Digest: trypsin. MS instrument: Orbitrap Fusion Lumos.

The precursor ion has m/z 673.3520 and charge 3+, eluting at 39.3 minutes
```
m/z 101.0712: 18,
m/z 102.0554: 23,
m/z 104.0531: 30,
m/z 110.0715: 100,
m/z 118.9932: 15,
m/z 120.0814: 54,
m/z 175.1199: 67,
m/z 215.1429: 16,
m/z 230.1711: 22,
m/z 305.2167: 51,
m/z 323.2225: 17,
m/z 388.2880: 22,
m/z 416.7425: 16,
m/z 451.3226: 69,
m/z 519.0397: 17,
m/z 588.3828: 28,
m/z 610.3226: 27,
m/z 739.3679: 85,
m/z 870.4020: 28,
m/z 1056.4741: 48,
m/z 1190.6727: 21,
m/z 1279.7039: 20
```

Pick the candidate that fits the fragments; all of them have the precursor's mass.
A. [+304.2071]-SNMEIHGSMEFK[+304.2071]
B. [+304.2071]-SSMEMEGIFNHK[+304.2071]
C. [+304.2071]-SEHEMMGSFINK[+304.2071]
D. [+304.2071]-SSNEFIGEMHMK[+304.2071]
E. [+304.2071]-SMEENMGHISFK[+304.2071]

Candidate B: [+304.2071]-SSMEMEGIFNHK[+304.2071]. Matched fragment ions of the b and y series: 1 for A, 6 for B, 1 for C, 1 for D and 1 for E.

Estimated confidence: 99%
Fragment assignments:
ion	m/z
immonium H	110.0715
b4	739.3679
y1	451.3226
immonium F	120.0814
tag ion	305.2167
b7	1056.4741
immonium M	104.0531
b5	870.4020
y2	588.3828
b3	610.3226
immonium E	102.0554
y4-NH3++	416.7425